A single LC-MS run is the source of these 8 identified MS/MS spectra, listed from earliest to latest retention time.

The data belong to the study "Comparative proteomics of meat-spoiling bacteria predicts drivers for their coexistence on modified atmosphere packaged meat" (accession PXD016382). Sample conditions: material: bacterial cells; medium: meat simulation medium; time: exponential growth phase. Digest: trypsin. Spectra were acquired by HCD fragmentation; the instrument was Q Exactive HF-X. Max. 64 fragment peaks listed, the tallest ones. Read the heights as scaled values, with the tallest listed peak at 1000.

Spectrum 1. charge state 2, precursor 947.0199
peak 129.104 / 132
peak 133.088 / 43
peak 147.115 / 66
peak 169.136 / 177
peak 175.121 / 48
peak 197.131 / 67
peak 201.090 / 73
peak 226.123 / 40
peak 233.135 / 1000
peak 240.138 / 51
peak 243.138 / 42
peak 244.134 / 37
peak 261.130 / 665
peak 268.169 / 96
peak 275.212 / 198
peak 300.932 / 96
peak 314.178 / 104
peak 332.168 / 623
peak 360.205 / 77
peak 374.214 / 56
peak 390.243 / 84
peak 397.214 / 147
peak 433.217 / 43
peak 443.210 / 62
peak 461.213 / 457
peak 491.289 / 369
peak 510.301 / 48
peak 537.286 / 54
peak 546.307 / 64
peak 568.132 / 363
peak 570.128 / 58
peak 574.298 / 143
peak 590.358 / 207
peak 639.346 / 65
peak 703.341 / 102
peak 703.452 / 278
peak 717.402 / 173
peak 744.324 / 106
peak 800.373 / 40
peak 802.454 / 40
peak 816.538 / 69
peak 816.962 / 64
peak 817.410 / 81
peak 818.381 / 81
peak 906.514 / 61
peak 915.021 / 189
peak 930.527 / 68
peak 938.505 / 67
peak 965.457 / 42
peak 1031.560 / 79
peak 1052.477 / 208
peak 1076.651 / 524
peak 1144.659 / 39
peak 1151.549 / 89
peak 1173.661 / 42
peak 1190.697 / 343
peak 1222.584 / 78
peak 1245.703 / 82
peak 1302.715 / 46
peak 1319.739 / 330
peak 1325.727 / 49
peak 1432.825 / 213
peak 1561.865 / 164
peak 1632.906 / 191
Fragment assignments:
- 147.115: y1 +K
- 275.212: y2 +K
- 390.243: y3 +D
- 491.289: y4 +T
- 590.358: y5 +V
- 816.538: y7 +IL
- 1076.651: y9 +PY
- 1190.697: y10 +N
- 1319.739: y11 +E
- 1432.825: y12 +L
- 1561.865: y13 +E
- 1632.906: y14 +A
- 816.962: y14^2
- 261.130: b2 +M(+15.99)I
- 332.168: b3 +A
- 461.213: b4 +E
- 574.298: b5 +L
- 703.341: b6 +E
- 129.104: y1-H2O
- 1173.661: y10-NH3
- 1302.715: y11-NH3
- 197.131: b2-CH4SO
- 268.169: b3-CH4SO
- 397.214: b4-CH4SO
- 510.301: b5-CH4SO
- 639.346: b6-CH4SO
- 233.135: a2
- 433.217: a4
- 546.307: a5
- 915.021: p-CH4SO^2
- 938.505: p-NH3^2
- 201.090: AE internal
- 243.138: EL internal
- 244.134: DK internal
- 314.178: IAE internal
- 374.214: PYI internal
ID: M(+15.99)IAELENPYILVTDKK [firm, 99%]

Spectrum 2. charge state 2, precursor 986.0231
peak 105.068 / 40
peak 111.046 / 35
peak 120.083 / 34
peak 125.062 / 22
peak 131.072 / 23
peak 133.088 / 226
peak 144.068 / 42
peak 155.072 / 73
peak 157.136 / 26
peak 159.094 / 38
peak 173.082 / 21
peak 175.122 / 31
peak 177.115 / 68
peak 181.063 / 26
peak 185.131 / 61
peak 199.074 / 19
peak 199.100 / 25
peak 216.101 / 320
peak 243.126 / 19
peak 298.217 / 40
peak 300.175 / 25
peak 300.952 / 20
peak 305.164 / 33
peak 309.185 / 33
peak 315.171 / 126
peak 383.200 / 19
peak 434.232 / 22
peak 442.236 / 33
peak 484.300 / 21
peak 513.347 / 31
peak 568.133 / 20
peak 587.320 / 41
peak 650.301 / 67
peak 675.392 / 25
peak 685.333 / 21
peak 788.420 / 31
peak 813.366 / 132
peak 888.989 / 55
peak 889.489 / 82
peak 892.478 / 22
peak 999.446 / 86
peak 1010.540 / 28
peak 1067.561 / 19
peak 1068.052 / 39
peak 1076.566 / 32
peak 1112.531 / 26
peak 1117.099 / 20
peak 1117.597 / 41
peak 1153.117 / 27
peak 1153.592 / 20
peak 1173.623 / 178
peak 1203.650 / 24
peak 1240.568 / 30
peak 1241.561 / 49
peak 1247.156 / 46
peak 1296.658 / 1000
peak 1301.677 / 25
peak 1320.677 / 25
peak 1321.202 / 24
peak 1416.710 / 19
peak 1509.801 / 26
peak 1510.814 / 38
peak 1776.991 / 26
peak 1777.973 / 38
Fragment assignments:
- 175.122: y1 +R
- 892.478: y7
- 1076.566: y9 +PS
- 1173.623: y10 +P
- 587.320: y10^2
- 1301.677: y11 +Q
- 1416.710: y12 +D
- 442.236: b4
ID: IVNDLDQPPSPNLYMVR [good, 90%]

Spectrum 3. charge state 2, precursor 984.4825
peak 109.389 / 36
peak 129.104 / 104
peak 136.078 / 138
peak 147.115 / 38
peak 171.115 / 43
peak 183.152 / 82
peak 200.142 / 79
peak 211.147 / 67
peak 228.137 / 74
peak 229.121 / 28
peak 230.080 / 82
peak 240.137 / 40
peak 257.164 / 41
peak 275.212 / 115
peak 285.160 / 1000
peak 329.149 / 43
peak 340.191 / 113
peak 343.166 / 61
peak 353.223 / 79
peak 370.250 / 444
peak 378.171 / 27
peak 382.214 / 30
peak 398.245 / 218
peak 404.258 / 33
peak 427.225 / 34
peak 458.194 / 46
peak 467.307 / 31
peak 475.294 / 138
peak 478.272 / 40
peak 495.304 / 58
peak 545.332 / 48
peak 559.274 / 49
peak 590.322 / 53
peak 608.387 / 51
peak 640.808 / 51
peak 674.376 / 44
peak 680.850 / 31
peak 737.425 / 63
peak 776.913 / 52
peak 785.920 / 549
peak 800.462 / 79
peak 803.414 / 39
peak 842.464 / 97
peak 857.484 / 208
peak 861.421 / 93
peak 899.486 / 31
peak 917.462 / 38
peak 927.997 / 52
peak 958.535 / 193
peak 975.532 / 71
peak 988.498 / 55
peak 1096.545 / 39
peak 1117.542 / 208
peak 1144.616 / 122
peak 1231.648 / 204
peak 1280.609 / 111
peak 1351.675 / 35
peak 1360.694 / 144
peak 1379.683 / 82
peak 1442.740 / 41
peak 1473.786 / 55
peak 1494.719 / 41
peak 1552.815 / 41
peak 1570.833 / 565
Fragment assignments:
- 545.332: b4
- 674.376: b5 +E
- 803.414: b6 +E
- 917.462: b7 +N
- 988.498: b8 +A
- 1117.542: b9 +E
- 559.274: b9^2
- 1280.609: b10 +Y
- 640.808: b10^2
- 1379.683: b11 +V
- 1494.719: b12 +D
- 861.421: b14^2 +NL
- 229.121: y2-H2O
- 1351.675: a11
- 136.078: Imm-Y
ID: RQFIEENAEYVDNLDI [good, 90%]

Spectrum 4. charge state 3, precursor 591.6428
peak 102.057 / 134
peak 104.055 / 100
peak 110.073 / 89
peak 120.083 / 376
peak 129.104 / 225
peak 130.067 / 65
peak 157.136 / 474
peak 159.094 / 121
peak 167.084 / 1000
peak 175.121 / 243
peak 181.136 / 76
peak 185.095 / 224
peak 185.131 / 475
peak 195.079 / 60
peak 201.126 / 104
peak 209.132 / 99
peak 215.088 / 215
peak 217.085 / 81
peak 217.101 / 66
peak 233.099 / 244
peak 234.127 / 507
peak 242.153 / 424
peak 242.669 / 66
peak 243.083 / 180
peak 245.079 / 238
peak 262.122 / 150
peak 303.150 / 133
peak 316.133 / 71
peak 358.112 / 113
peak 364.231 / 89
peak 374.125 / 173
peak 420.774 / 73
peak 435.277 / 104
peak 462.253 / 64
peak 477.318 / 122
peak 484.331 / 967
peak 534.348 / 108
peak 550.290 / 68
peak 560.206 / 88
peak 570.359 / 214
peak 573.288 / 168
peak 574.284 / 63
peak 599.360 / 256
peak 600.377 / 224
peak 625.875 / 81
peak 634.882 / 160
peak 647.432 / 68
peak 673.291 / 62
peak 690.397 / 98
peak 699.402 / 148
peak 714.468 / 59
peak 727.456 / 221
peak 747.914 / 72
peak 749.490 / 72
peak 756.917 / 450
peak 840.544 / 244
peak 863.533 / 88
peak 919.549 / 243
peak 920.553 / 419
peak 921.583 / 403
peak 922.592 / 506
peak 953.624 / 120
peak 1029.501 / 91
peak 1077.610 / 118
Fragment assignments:
- 175.121: y1 +R
- 484.331: y4 +PIV
- 242.669: y4^2
- 599.360: y5 +D
- 727.456: y6 +K
- 364.231: y6^2
- 840.544: y7 +L
- 420.774: y7^2
- 953.624: y8 +L
- 477.318: y8^2
- 570.359: y9^2 +W
- 634.882: y10^2 +E
- 699.402: y11^2 +E
- 756.917: y12^2 +D
- 625.875: y10-H2O^2
- 690.397: y11-H2O^2
- 747.914: y12-H2O^2
- 243.083: b2-H2O
- 358.112: b3-H2O
- 102.057: a1
- 233.099: a2
- 374.125: DEE internal
- 560.206: DEEW internal
- 104.055: Imm-M
- 159.094: Imm-W
ID: EMDEEWLLKDPIVR [firm, 99%]
Looks chimeric with: NFGNTLVFIR (2+, m/z 590.84): b2 262.122, y3 435.277, y4 534.348, y5 647.432, y8 919.549

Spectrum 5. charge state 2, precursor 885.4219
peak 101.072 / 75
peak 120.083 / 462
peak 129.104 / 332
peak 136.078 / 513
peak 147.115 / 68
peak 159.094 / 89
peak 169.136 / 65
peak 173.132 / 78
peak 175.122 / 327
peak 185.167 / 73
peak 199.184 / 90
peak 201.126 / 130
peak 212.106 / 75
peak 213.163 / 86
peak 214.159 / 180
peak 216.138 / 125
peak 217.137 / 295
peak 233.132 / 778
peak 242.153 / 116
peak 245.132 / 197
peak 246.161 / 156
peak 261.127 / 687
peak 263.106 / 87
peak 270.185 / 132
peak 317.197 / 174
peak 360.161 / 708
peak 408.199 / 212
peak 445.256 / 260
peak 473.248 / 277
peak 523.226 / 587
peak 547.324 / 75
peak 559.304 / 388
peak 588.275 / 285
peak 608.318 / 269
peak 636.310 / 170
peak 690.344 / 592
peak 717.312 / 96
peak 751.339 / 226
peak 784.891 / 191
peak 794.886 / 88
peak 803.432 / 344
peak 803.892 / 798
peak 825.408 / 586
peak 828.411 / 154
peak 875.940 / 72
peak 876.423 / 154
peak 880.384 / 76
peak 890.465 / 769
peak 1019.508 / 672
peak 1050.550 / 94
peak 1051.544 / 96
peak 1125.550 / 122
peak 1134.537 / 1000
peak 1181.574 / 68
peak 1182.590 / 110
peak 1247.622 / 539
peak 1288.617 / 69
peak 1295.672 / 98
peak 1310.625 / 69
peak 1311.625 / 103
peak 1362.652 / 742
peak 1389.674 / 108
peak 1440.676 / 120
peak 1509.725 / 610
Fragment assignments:
- 175.122: y1 +R
- 246.161: y2 +A
- 317.197: y3 +A
- 445.256: y4 +Q
- 559.304: y5 +N
- 690.344: y6 +M
- 803.432: y7 +L
- 890.465: y8 +S
- 1019.508: y9 +E
- 1134.537: y10 +D
- 1247.622: y11 +L
- 1362.652: y12 +D
- 1509.725: y13 +F
- 803.892: y14^2 +P
- 261.127: b2 +YP
- 408.199: b3 +F
- 523.226: b4 +D
- 636.310: b5 +L
- 751.339: b6 +D
- 880.384: b7 +E
- 794.886: y14-H2O^2
- 233.132: a2
- 608.318: a5
- 876.423: p-H2O^2
- 173.132: SL-CO internal
- 201.126: SL internal
- 217.137: PF-CO internal
- 245.132: PF internal
- 263.106: FD internal
- 360.161: PFD internal
- 473.248: PFDL internal
- 588.275: PFDLD internal
- 101.072: Imm-Q
- 120.083: Imm-F
- 136.078: Imm-Y
ID: YPFDLDESLMNQAAR [firm, 99%]

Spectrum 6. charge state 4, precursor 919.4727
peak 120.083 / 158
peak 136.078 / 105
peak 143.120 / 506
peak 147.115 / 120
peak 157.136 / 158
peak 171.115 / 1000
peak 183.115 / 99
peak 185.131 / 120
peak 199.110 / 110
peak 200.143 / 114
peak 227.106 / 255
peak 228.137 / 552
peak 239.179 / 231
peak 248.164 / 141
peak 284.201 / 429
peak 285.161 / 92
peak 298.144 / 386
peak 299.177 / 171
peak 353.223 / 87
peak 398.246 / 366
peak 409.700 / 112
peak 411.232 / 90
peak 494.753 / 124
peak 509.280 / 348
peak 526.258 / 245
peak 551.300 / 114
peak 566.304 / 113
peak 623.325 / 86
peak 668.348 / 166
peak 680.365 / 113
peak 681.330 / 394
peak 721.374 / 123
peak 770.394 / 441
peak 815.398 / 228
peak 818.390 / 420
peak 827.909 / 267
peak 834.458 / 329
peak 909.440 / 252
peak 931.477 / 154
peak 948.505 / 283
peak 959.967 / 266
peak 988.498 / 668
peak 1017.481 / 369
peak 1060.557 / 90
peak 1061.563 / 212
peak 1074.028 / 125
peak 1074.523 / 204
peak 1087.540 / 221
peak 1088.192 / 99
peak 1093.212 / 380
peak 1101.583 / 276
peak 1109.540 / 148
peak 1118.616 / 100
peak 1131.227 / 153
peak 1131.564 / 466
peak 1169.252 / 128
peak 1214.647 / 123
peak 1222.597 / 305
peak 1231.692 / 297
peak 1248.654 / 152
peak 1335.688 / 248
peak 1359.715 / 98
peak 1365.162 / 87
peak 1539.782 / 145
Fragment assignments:
- 147.115: y1 +K
- 248.164: y2 +T
- 509.280: y5 +GGF
- 681.330: y7 +GD
- 818.390: y8 +H
- 409.700: y8^2
- 931.477: y9 +L
- 988.498: y10 +G
- 494.753: y10^2
- 1101.583: y11 +I
- 551.300: y11^2
- 1248.654: y12 +F
- 1335.688: y13 +S
- 668.348: y13^2
- 1539.782: y15 +GF
- 770.394: y15^2
- 827.909: y16^2 +D
- 909.440: y17^2 +Y
- 959.967: y18^2 +T
- 1017.481: y19^2 +D
- 1074.028: y20^2 +L
- 1109.540: y21^2 +A
- 1222.597: y23^2 +PE
- 815.398: y23^3
- 1093.212: y31^3
- 1131.227: y32^3 +N
- 171.115: b2 +VA
- 284.201: b3 +I
- 398.246: b4 +N
- 1118.616: b11
- 1231.692: b12 +L
- 143.120: a2
- 157.136: AI-CO internal
- 185.131: AI internal
- 199.110: PT internal
- 200.143: IN-CO internal
- 227.106: PE internal
- 228.137: IN internal
- 285.161: GNL internal
- 298.144: PEA internal
- 299.177: AIN internal
- 411.232: LPEA internal
- 526.258: PEALD internal
- 120.083: Imm-F
- 136.078: Imm-Y
- 1074.523: y20^2 13C
- 1131.564: y32^3 13C
ID: VAINPTLTHGNLPEALDTYDGFSFIGLHGDGGFTK [firm, 99%]

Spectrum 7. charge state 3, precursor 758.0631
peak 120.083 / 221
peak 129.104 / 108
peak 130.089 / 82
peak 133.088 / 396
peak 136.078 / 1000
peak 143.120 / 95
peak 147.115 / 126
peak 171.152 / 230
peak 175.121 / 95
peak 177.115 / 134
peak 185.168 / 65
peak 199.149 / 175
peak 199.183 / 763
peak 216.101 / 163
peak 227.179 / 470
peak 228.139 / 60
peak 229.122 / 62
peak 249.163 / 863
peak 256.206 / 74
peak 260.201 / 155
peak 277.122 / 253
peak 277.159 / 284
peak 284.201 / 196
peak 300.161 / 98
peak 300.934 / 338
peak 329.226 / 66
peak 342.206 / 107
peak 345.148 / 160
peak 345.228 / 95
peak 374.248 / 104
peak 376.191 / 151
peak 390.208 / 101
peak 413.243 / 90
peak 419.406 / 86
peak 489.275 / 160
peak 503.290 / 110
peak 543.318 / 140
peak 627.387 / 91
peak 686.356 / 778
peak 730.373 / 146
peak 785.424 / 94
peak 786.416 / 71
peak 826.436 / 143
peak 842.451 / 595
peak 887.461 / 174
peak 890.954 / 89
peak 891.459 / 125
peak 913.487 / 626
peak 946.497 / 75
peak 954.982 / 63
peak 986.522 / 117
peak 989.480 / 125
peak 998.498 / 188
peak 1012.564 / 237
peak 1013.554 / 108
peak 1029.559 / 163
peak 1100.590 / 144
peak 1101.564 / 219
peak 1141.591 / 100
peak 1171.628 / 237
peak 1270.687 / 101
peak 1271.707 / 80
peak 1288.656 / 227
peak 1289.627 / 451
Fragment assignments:
- 147.115: y1 +K
- 260.201: y2 +I
- 730.373: y6
- 1029.559: y9 +SVL
- 1100.590: y10 +A
- 1171.628: y11 +A
- 1270.687: y12 +V
- 826.436: y15^2 +FAY
- 890.954: y16^2 +E
- 954.982: y17^2 +Q
- 998.498: y18^2 +S
- 277.159: b2 +YL
- 129.104: y1-H2O
- 130.089: y1-NH3
- 946.497: y17-NH3^2
- 989.480: y18-H2O^2
- 249.163: a2
- 284.201: VLA internal
- 345.148: SQE internal
- 120.083: Imm-F
- 136.078: Imm-Y
- 891.459: y16^2 13C
ID: YLSQEFAYVAASVLAM(+15.99)HDIK [firm, 99%]

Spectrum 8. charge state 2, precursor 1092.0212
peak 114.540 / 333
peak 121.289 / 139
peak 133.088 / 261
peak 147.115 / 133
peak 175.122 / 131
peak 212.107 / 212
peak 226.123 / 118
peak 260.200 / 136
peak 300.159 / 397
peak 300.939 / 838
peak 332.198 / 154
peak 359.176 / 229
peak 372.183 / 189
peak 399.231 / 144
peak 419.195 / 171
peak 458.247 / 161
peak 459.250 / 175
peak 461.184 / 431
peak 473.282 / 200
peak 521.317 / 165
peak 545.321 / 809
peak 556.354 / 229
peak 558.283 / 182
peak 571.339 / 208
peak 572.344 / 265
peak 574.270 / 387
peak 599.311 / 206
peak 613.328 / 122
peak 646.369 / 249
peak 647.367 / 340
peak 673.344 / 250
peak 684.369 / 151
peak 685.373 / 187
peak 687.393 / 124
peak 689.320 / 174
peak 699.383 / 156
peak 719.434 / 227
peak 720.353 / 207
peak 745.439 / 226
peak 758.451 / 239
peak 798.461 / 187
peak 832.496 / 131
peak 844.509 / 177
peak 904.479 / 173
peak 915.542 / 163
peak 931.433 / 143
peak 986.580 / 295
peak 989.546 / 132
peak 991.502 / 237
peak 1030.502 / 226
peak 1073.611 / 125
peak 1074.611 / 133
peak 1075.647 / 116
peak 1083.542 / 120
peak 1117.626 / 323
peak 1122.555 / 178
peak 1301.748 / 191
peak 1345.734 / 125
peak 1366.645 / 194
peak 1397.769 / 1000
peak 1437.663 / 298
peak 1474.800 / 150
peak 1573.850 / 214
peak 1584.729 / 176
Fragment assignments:
- 147.115: y1 +K
- 260.200: y2 +L
- 720.353: y6
- 904.479: y8 +AL
- 991.502: y9 +S
- 1122.555: y10 +M
- 1437.663: y13 +ADE
- 1584.729: y14 +F
- 300.159: b3 +ADL
- 399.231: b4 +V
- 599.311: b6 +EA
ID: ADLVEAFADEMSALSDEELK [firm, 99%]